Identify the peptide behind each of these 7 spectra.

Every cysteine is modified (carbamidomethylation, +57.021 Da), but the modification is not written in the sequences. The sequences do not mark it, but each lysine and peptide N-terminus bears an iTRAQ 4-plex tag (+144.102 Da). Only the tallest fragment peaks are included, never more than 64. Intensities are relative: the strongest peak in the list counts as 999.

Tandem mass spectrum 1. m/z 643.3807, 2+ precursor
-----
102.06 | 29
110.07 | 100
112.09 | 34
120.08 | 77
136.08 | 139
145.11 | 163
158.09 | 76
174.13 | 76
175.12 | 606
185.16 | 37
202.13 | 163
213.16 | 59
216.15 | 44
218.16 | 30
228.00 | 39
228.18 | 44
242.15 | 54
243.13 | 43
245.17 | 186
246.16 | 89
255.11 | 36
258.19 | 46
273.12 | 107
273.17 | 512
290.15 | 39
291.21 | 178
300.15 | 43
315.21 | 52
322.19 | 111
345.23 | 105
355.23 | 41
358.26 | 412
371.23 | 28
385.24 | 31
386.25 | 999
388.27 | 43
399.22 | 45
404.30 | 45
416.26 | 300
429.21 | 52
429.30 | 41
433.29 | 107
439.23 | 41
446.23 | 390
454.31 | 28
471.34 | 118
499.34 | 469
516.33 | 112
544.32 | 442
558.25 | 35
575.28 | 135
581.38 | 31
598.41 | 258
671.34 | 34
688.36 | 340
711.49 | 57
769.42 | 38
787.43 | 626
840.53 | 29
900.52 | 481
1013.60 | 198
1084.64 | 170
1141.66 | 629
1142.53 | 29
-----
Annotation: 175.12 = y1, 290.15 = y2, 446.23 = y4, 575.28 = y5, 688.36 = y6, 787.43 = y7, 900.52 = y8, 1013.60 = y9, 1084.64 = y10, 202.13 = b1, 273.17 = b2, 386.25 = b3, 499.34 = b4, 598.41 = b5, 711.49 = b6, 840.53 = b7, 158.09 = y1-NH3, 273.12 = y2-NH3, 429.21 = y4-NH3, 558.25 = y5-NH3, 671.34 = y6-NH3, 769.42 = y7-H2O, 174.13 = a1, 245.17 = a2, 358.26 = a3, 471.34 = a4, 185.16 = int IV-CO, 213.16 = int IV, 243.13 = int LE, 300.15 = int LEG, 399.22 = int VLEG, 102.06 = imm E, 112.09 = imm R-NH3, 145.11 = cleaved tag
Rank 1: GALIVLEGVDR, very high, 99%
Mods: only the fixed ones
Molecular formula: C54[13C]3H100N15[15N]O17
Protein match: Thymidylate kinase (Dtymk, P97930)
Taxon: Mus musculus

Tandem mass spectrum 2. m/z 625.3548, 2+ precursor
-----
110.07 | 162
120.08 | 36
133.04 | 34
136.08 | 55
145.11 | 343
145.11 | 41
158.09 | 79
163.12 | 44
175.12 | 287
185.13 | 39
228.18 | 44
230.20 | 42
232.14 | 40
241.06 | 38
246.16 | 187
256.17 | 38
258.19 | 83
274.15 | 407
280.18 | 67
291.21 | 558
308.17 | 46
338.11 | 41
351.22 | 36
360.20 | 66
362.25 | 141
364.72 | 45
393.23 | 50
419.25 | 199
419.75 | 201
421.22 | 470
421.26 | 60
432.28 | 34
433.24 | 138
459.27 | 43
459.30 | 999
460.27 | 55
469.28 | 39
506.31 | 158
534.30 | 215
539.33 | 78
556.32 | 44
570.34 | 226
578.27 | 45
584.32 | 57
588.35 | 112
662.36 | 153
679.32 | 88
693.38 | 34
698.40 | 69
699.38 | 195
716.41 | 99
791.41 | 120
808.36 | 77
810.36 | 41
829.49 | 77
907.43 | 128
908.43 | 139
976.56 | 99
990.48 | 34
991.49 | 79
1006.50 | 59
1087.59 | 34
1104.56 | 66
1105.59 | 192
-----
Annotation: 291.21 = y1, 362.25 = y2, 459.30 = y3, 588.35 = y4, 716.41 = y5, 829.49 = y6, 976.56 = y7, 274.15 = b1, 421.22 = b2, 534.30 = b3, 662.36 = b4, 791.41 = b5, 570.34 = y4-H2O, 698.40 = y5-H2O, 699.38 = y5-NH3, 246.16 = a1, 393.23 = a2, 506.31 = a3, 120.08 = imm F, 145.11 = cleaved tag
Rank 1: EFIQEPAK, very high, 99%
Mods: only the fixed ones
Molecular formula: C52[13C]6H92N12[15N]2O16
Protein match: Protein arginine N-methyltransferase 5 (Prmt5, Q8CIG8)
Taxon: Mus musculus

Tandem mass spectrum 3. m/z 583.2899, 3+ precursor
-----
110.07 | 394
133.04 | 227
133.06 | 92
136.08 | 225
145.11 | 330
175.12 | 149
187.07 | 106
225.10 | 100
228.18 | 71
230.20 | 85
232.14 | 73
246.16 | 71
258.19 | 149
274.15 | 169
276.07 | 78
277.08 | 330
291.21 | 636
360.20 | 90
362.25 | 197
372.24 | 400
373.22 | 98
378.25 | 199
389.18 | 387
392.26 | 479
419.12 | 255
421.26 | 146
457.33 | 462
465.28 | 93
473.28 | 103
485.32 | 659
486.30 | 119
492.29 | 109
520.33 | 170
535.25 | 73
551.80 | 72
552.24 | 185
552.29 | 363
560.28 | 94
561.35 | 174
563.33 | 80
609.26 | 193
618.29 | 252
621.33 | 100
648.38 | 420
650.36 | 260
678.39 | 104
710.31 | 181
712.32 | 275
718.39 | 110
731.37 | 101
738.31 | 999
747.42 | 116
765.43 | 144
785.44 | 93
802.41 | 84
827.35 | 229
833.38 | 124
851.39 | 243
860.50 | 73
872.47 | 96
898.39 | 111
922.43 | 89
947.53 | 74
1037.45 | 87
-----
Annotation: 175.12 = y1, 360.20 = y3, 560.28 = y5, 833.38 = y8, 246.16 = b1, 618.29 = b4, 731.37 = b5, 802.41 = b6, 145.11 = cleaved tag
Rank 1: TEQDLALGTDAEGQR, high, 90%
Mods: only the fixed ones
Molecular formula: C68[13C]3H118N21[15N]O29
Protein match: Syntaxin-binding protein 3 (Stxbp3, Q60770)
Taxon: Mus musculus

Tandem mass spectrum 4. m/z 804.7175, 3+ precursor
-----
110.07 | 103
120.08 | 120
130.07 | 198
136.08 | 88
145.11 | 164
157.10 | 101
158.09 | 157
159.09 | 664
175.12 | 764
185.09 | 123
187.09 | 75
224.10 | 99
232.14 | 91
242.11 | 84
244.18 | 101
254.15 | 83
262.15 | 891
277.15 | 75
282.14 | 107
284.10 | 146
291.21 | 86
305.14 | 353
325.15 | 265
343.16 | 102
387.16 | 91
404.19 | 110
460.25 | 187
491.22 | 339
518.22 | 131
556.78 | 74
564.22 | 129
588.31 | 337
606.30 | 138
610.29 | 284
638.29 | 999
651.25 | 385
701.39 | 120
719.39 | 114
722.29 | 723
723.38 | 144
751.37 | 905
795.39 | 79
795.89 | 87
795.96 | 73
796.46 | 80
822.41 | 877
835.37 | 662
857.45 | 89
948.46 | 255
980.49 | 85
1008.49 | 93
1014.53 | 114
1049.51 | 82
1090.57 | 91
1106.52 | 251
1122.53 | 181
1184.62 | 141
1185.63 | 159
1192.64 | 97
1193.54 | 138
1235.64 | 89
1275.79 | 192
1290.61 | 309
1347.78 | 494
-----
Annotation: 175.12 = y1, 404.19 = y4, 564.22 = y5, 651.25 = y6, 722.29 = y7, 835.37 = y8, 948.46 = y9, 1049.51 = y10, 1106.52 = y11, 1290.61 = y13, 305.14 = b1, 491.22 = b2, 638.29 = b3, 751.37 = b4, 822.41 = b5, 1008.49 = b6, 1122.53 = b7, 158.09 = y1-NH3, 387.16 = y4-NH3, 277.15 = a1, 610.29 = a3, 723.38 = a4, 980.49 = a6, 157.10 = int PS-CO, 185.09 = int PS, 224.10 = int PSG-H2O, 242.11 = int PSG, 343.16 = int PSGT, 120.08 = imm F, 159.09 = imm W, 145.11 = cleaved tag
Rank 1: CWFLAWNPSGTLLASCGGDR, very high, 99%
Mods: only the fixed ones
Molecular formula: C104[13C]3H158N29[15N]O30S2
Protein match: Probable cytosolic iron-sulfur protein assembly protein CIAO1 (Ciao1, Q99KN2)
Taxon: Mus musculus

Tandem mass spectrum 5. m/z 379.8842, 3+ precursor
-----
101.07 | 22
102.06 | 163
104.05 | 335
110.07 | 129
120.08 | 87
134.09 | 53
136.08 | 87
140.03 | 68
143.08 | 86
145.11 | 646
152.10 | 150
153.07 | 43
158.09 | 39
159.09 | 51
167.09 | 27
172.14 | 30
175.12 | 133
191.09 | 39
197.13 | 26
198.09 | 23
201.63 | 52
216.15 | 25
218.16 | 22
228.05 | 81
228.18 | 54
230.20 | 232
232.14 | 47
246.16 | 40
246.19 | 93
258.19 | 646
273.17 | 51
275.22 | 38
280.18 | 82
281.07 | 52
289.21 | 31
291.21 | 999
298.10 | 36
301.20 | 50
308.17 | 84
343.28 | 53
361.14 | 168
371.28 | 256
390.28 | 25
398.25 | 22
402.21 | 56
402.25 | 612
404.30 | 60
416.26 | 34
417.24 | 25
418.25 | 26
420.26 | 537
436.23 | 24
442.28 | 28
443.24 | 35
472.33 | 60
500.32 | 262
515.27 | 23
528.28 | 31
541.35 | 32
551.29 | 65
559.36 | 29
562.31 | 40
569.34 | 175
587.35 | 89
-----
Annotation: 291.21 = y1, 420.26 = y2, 551.29 = y3, 258.19 = b1, 371.28 = b2, 500.32 = b3, 587.35 = b4, 402.25 = y2-H2O, 201.63 = y2-H2O²⁺, 569.34 = b4-H2O, 230.20 = a1, 343.28 = a2, 472.33 = a3, 559.36 = a4, 102.06 = imm E, 104.05 = imm M, 145.11 = cleaved tag
Rank 1: LIESMEK, very high, 99%
Mods: only the fixed ones
Molecular formula: C44[13C]6H88N10[15N]2O15S
Protein match: E3 ubiquitin-protein ligase TRIM69 (Trim69, Q80X56)
Taxon: Mus musculus

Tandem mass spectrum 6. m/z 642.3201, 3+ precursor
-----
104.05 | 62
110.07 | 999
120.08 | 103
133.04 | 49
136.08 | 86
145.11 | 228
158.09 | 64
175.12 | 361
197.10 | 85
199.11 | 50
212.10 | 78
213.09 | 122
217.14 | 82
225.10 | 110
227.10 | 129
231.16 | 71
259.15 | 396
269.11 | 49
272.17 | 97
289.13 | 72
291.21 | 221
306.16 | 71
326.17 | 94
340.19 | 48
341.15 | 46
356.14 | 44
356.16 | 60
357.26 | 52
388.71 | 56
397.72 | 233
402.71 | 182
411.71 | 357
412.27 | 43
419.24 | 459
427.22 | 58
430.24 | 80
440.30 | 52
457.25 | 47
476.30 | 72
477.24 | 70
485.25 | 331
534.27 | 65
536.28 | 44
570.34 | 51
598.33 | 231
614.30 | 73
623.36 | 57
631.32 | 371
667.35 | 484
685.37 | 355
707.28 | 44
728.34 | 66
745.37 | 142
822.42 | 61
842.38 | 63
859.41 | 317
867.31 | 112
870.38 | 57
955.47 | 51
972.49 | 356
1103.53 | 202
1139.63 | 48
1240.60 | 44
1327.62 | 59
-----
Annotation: 175.12 = y1, 306.16 = y2, 419.24 = y3, 534.27 = y4, 631.32 = y5, 745.37 = y6, 859.41 = y7, 972.49 = y8, 1103.53 = y9, 1240.60 = y10, 1327.62 = y11, 259.15 = b1, 485.25 = b3, 598.33 = b4, 685.37 = b5, 822.42 = b6, 411.71 = b6²⁺, 477.24 = b7²⁺, 158.09 = y1-NH3, 289.13 = y2-NH3, 614.30 = y5-NH3, 728.34 = y6-NH3, 842.38 = y7-NH3, 955.47 = y8-NH3, 667.35 = b5-H2O, 402.71 = b6-H2O²⁺, 231.16 = a1, 457.25 = a3, 570.34 = a4, 197.10 = int SH-CO, 199.11 = int PE-CO, 212.10 = int NP, 213.09 = int PD, 225.10 = int SH, 227.10 = int PE, 269.11 = int HM, 326.17 = int PDI, 340.19 = int PEI, 356.14 = int SHM, 427.22 = int PEIS, 104.05 = imm M, 110.07 = imm H, 145.11 = cleaved tag
Rank 1: NPEISHMLNNPDIMR, very high, 99%
Mods: only the fixed ones
Molecular formula: C78[13C]3H133N24[15N]O25S2
Protein match: Ubiquilin-1 (Ubqln1, Q8R317)
Taxon: Mus musculus

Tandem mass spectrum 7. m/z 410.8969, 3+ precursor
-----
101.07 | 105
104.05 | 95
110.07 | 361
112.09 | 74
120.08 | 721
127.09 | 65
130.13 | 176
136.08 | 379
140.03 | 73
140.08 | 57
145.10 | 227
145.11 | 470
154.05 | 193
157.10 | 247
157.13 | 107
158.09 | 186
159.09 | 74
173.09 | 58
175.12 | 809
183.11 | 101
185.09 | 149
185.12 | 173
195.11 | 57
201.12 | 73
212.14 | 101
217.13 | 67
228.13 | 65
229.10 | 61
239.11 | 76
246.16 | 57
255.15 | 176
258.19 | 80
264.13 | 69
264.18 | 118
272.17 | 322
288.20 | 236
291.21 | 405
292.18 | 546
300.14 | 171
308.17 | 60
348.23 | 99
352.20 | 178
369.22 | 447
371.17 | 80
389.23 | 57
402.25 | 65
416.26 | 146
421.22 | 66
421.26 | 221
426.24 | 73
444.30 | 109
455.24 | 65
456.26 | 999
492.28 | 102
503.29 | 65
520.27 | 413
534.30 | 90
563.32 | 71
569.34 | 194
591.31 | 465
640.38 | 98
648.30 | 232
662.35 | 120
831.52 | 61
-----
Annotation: 175.12 = y1, 272.17 = y2, 369.22 = y3, 185.12 = y3²⁺, 456.26 = y4, 569.34 = y5, 640.38 = y6, 292.18 = b1, 389.23 = b2, 520.27 = b3, 591.31 = b4, 662.35 = b5, 158.09 = y1-NH3, 255.15 = y2-NH3, 352.20 = y3-NH3, 264.18 = a1, 492.28 = a3, 563.32 = a4, 157.10 = int SP-CO, 183.11 = int IS-H2O, 185.09 = int SP, 195.11 = int PP, 201.12 = int IS, 229.10 = int PM, 300.14 = int PMA, 371.17 = int PMAA, 104.05 = imm M, 112.09 = imm R-NH3, 120.08 = imm F, 145.11 = cleaved tag
Rank 1: FPMAAISPPR, very high, 99%
Mods: only the fixed ones
Molecular formula: C54[13C]3H91N14[15N]O13S
Protein match: Alpha-1,6-mannosyl-glycoprotein 2-beta-N-acetylglucosaminyltransferase (Mgat2, Q921V5)
Taxon: Mus musculus

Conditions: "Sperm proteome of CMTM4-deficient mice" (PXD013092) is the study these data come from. Sample organism: Mus musculus. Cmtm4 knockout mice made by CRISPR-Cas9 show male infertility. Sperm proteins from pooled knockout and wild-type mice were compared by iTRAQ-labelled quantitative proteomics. Sample conditions: material: sperm; itraq mix: Cmtm4 knockout and wild type. The proteins had been digested by trypsin. Run on Q Exactive.